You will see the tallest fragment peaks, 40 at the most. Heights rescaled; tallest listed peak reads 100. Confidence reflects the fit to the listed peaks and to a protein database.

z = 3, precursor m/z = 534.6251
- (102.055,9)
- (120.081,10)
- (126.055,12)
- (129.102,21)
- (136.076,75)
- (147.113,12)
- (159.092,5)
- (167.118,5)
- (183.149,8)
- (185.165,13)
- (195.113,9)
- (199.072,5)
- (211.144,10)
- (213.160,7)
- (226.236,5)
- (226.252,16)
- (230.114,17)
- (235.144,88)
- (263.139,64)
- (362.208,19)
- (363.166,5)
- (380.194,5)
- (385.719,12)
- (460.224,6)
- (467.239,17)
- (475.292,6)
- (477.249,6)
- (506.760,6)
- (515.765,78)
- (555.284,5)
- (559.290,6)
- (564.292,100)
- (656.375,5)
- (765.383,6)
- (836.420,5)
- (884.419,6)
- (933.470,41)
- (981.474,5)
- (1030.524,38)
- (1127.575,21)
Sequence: VYVLPPPAEEMTKK
Conf.: almost certain, 99%
Modifications: none
Calculated monoisotopic mass: 1600.8535 Da
Precursor mass error: +0.0 ppm
Bond coverage: 8 of 13
Neutral mass: 1600.853 Da
Specificity: one end was not made by the enzyme
Order not shown by the fragments: V1-Y2, E9-K13
Matched peaks:
  102.055 immonium E
  129.102 y(1)-H2O
  136.076 immonium Y
  147.113 y(1)
  167.118 internal-PP-CO
  183.149 internal-LP-CO
  185.165 internal-VL-CO
  195.113 internal-PP
  211.144 internal-LP
  213.160 internal-VL
  235.144 a(2)
  263.139 b(2)
  362.208 b(3)
  467.239 y(8)^2+
  475.292 b(4)
  506.760 y(9)-H2O^2+
  515.765 y(9)^2+
  555.284 y(10)-H2O^2+
  564.292 y(10)^2+
  765.383 y(6)
  836.420 y(7)
  933.470 y(8)
  1030.524 y(9)
  1127.575 y(10)

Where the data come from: Taxon: Homo sapiens. Proteolysis: trypsin. Instrument: Orbitrap Exploris 480 (fragmentation by HCD).